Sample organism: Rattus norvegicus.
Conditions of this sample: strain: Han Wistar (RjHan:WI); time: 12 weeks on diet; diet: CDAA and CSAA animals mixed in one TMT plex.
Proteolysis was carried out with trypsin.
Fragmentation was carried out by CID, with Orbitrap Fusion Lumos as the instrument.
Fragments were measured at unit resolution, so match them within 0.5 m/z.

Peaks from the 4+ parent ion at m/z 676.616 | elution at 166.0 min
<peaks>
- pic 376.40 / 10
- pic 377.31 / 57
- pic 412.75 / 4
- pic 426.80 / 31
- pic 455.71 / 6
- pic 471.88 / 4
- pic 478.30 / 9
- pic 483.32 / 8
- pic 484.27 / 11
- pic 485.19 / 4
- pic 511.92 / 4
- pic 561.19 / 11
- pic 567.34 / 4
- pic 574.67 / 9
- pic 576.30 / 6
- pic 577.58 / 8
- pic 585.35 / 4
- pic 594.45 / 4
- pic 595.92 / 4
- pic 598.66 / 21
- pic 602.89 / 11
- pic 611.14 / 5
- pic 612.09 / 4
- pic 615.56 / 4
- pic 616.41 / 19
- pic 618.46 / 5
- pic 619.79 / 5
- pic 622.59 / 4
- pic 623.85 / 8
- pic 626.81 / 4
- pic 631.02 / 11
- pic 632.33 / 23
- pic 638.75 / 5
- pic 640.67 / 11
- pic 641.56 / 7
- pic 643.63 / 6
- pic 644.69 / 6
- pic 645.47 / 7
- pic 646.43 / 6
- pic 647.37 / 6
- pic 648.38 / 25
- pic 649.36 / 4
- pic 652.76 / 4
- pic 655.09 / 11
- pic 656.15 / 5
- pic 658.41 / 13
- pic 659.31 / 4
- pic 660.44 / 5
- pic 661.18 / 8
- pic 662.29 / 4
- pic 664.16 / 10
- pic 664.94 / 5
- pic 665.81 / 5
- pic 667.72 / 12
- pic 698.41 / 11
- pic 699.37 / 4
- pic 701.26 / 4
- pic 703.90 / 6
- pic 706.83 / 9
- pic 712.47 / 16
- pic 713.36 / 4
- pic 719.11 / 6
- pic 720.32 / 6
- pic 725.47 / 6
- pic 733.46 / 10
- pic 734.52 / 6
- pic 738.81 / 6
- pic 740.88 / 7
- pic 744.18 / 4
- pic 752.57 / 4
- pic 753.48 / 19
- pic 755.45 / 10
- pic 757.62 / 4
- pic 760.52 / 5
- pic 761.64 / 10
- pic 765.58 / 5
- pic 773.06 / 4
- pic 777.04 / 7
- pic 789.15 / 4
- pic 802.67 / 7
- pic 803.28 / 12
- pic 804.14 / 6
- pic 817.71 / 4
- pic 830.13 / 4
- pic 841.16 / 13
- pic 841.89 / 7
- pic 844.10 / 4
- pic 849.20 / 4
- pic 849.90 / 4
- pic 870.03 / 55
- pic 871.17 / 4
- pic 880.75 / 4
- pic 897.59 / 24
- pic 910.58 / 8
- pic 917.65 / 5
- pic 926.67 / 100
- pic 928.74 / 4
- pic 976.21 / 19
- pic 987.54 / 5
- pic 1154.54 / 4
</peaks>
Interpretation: [+229.1629]-SLGEHVIGEEDRELPDLTPVLR
Chance of being right: 99%
Share of listed intensity explained: 43% | From protein: Integrin subunit alpha 9 (Itga9, D3ZN51) | Specificity: one end was not made by the enzyme | Stretches of unproven order: S1-E4, G8-E10, R12-E13, P15-L17, P19-R22
Interpreted peaks: 484.27 = y4; 585.35 = y5; 910.58 = y8; 655.09 = y11²⁺; 712.47 = y12²⁺; 870.03 = y15²⁺; 926.67 = y16²⁺; 976.21 = y17²⁺; 616.41 = b4; 753.48 = b5; 377.31 = b5²⁺; 426.80 = b6²⁺; 483.32 = b7²⁺; 841.16 = b13²⁺; 897.59 = b14²⁺; 698.41 = y6 or b11²⁺; 485.19 = y4 M+1